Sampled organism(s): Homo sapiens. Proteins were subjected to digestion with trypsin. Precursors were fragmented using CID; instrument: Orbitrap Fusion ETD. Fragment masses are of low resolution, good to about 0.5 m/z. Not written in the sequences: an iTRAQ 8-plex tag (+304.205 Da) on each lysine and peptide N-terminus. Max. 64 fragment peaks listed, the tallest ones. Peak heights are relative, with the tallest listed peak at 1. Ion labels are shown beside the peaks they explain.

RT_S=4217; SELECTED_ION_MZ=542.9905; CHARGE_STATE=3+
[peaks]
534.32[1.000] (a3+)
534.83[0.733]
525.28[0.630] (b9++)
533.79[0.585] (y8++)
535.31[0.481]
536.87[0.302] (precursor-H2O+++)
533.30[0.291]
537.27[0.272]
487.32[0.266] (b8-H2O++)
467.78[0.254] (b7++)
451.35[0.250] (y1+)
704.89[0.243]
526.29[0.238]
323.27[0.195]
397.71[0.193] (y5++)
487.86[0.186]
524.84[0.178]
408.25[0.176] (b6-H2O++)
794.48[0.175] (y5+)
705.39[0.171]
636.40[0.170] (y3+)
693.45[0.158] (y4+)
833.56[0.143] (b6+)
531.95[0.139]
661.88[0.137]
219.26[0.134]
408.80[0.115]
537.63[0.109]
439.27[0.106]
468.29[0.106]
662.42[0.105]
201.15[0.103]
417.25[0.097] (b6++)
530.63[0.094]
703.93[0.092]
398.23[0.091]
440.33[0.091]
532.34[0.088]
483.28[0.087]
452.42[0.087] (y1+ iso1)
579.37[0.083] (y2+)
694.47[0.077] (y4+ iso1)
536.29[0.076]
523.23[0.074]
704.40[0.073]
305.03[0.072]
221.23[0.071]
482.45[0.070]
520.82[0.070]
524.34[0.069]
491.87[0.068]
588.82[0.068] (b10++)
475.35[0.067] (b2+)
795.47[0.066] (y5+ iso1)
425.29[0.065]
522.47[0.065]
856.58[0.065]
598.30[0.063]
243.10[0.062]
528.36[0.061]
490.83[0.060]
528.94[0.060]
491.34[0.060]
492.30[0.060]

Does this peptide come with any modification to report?
Modifications to report: none.

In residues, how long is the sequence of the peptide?
Length: 11 residues.

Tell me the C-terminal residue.
K (lysine).

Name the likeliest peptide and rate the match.
GLSATVTGGQK
Certainty: 0.99
Alternatives: none close

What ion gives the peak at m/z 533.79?
m/z: 533.79 | Ion: y8++ | Description: the last 8 residues (ATVTGGQK), charge 2+

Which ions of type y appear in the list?
y1, y2, y3, y4, y5 and y8.